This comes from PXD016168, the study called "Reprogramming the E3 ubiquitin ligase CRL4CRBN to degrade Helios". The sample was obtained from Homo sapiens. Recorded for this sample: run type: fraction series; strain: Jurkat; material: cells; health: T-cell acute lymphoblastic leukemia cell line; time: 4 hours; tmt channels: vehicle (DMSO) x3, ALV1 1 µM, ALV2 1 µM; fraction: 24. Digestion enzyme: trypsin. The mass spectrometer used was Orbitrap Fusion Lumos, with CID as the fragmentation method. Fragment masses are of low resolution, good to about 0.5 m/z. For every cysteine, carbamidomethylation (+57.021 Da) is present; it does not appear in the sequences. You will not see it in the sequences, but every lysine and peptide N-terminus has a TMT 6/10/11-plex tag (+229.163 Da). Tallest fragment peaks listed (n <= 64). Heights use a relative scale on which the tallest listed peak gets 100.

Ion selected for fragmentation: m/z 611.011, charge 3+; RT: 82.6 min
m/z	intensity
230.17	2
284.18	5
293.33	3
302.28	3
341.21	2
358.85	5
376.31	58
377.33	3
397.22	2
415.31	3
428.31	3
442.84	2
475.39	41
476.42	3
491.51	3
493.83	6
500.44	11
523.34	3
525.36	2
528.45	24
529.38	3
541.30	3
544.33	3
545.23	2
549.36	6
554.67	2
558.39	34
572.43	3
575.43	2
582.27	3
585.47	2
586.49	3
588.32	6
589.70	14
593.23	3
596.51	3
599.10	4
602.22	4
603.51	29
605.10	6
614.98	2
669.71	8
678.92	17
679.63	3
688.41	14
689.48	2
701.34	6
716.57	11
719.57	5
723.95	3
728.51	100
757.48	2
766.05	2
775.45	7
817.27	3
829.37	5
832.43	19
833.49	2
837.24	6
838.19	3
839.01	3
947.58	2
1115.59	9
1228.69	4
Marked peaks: 376.31 y1 | 475.39 y2 | 603.51 y3 | 302.28 y3(2+) | 716.57 y4 | 358.85 y4(2+) | 572.43 y9(2+) | 415.31 b2 | 528.45 b3 | 688.41 b4 | 775.45 b5 | 832.43 b6 | 493.83 b8(2+) | 1115.59 b9 | 558.39 b9(2+) | 1228.69 b10 | 614.98 b10(2+) | 678.92 b11(2+) | 728.51 b12(2+) | 585.47 y3-H2O | 757.48 b5-H2O | 549.36 b9-H2O(2+) | 500.44 y7(2+) or a3 | 377.33 y1 13C | 476.42 y2 13C | 529.38 b3 13C | 689.48 b4 13C | 833.49 b6 13C
Assignment: NAICSGPGELQVK [high, 99%]
Modified residues: only the fixed ones; Chemical formula: C73[13C]8H137N19[15N]2O24S; Calculated monoisotopic mass: 1830.0075 Da; Matched intensity: 76%; Taxon: Homo sapiens; Order not shown by the fragments: N1-A2, P7-G8